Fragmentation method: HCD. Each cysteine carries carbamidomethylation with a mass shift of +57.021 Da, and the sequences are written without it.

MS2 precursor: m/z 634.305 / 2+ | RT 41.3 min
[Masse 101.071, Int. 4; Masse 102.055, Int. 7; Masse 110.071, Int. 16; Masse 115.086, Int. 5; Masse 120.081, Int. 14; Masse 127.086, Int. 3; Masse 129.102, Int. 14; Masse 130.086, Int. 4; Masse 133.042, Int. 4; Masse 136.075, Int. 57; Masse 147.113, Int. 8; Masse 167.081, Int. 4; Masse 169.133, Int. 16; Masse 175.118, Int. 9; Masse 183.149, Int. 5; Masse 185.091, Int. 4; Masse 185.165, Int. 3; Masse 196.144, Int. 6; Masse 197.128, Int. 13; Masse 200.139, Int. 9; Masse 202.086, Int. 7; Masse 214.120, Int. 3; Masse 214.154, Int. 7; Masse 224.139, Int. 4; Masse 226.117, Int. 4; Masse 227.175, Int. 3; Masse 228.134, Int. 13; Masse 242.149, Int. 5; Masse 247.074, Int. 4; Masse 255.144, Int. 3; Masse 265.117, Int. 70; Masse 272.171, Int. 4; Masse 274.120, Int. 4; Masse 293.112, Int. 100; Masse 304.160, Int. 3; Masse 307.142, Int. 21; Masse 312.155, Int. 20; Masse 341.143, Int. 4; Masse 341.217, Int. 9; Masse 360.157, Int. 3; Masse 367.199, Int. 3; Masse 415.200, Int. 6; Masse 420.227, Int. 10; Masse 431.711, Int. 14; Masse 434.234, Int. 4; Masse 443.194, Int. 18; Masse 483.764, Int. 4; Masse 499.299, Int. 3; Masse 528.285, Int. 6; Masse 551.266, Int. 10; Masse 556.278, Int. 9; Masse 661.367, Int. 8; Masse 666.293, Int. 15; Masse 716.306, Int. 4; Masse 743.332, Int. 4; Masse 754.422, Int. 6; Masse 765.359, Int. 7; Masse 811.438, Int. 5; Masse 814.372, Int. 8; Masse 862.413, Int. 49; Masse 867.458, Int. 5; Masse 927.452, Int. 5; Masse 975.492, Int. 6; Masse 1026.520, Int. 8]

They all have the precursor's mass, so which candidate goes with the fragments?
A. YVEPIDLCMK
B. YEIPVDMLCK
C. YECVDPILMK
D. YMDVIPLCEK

The answer is YEIPVDMLCK, option B.

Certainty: very high, 99%
Interpreted peaks:
102.06: E immonium
129.10: y(1)-18
130.09: y(1)-17
133.04: C(cam) immonium
136.08: Y immonium
147.11: y(1)
169.13: internal-PV-28
197.13: internal-PV
247.07: internal-DM
265.12: a(2)
274.12: internal-LC
293.11: b(2)
307.14: y(2)
312.16: internal-PVD
360.16: internal-DML
420.23: y(3)
431.71: y(7)^2
443.19: internal-PVDM
551.27: y(4)
556.28: internal-PVDML
666.29: y(5)
716.31: internal-PVDMLC
765.36: y(6)
862.41: y(7)
975.49: y(8)
Looks chimeric with: QIVIAFYEER/2 at m/z 634.34, with y(1) 175.12, b(2) 242.15, y(2) 304.16, b(3) 341.22, y(5) 743.33, y(6) 814.37, y(7) 927.45, y(8) 1026.52